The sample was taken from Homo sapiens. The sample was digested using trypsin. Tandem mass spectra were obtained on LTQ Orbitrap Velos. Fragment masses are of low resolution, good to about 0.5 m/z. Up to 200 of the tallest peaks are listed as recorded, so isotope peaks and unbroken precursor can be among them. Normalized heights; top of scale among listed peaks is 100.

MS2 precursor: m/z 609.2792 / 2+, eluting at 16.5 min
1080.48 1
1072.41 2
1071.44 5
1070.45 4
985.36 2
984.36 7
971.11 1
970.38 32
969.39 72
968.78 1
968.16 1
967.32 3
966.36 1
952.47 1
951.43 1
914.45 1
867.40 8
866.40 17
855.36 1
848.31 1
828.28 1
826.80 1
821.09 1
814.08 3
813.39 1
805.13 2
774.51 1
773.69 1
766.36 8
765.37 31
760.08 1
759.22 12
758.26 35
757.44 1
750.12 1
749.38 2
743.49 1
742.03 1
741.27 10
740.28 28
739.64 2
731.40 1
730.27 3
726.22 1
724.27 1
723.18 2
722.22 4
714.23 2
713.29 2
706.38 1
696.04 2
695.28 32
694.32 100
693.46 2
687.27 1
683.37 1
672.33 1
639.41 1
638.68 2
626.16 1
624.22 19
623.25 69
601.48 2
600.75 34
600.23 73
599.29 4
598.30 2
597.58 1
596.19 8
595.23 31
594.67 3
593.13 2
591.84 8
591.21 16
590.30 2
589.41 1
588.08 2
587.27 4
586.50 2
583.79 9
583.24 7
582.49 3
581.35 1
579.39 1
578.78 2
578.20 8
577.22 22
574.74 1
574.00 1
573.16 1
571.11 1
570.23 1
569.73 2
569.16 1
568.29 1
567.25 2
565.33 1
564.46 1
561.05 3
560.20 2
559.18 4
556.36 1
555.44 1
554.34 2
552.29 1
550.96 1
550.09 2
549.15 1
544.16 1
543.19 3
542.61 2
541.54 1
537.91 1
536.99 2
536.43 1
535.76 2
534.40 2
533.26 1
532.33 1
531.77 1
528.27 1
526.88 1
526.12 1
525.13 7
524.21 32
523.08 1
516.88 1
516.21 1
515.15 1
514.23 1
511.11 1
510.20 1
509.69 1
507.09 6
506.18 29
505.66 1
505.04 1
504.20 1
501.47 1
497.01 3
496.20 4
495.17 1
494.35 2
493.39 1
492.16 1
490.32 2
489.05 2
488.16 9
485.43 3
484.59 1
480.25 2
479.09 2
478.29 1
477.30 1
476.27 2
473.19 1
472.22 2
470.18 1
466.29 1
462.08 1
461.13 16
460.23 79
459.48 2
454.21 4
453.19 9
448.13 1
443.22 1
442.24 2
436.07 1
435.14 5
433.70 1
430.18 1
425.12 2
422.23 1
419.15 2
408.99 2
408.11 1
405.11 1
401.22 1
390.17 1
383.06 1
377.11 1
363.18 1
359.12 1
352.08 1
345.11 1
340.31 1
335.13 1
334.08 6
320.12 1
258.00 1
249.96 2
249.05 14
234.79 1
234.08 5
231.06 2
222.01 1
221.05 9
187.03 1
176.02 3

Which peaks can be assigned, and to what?
221.05 a2
234.08 y2
249.05 b2
334.08 b3-H2O
435.14 b4-H2O
436.07 b4-H2O iso1
442.24 y4-H2O
453.19 b4
460.23 y4
461.13 y4 iso1
496.20 a5
506.18 b5-H2O
507.09 b5-H2O iso1
524.21 b5
525.13 b5 iso1
567.25 a6
577.22 b6-H2O
578.20 b6-H2O iso1
595.23 b6
596.19 b6 iso1
600.23 p-H2O++
623.25 y5
624.22 y5 iso1
694.32 y6
695.28 y6 iso1
730.27 a7
740.28 b7-H2O
741.27 b7-H2O iso1
758.26 b7
759.22 b7 iso1
765.37 y7
766.36 y7 iso1
866.40 y8
867.40 y8 iso1
969.39 y9
970.38 y9 iso1
984.36 b9
985.36 b9 iso1
1070.45 y10
1071.44 b10
1072.41 b10 iso1

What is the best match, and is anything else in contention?
  FTCTAAYPESK - secure

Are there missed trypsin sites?
Zero missed sites.

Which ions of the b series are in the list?
b2, b4, b5, b6, b7, b9 and b10.